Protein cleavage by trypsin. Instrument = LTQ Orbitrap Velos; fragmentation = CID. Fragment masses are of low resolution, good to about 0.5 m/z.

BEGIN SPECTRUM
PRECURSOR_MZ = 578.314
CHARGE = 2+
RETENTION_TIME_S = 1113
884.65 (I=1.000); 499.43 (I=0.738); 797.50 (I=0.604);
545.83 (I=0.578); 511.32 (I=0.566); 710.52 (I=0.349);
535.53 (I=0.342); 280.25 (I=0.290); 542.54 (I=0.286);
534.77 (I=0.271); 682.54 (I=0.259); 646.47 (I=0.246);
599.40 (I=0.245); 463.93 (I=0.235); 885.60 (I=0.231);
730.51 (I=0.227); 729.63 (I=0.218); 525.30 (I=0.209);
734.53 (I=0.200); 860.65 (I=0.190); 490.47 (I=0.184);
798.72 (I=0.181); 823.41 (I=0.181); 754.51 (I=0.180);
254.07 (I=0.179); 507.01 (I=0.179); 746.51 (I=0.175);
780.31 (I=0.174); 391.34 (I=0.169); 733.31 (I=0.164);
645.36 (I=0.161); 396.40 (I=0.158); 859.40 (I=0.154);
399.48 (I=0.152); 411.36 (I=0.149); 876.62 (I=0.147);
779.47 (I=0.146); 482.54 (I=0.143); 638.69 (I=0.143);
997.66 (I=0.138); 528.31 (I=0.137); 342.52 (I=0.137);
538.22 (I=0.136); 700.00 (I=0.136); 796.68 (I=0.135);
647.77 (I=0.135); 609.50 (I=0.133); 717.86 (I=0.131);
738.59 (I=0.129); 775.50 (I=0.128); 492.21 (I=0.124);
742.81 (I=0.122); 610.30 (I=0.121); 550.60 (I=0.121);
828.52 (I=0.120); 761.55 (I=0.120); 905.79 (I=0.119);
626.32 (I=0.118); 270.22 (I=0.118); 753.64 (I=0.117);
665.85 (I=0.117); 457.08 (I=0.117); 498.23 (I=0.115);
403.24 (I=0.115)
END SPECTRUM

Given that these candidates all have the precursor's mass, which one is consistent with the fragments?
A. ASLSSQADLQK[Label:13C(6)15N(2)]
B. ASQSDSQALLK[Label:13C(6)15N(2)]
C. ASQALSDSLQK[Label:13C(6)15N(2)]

Candidate A. Number of matched b and y ions: 10 for A, 5 for B and 6 for C.

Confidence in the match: 0.99
Peaks accounted for: 396.40 y3, 511.32 y4, 710.52 y6, 797.50 y7, 399.48 y7 2+, 884.65 y8, 997.66 y9, 499.43 y9 2+, 645.36 b7, 885.60 y8 iso1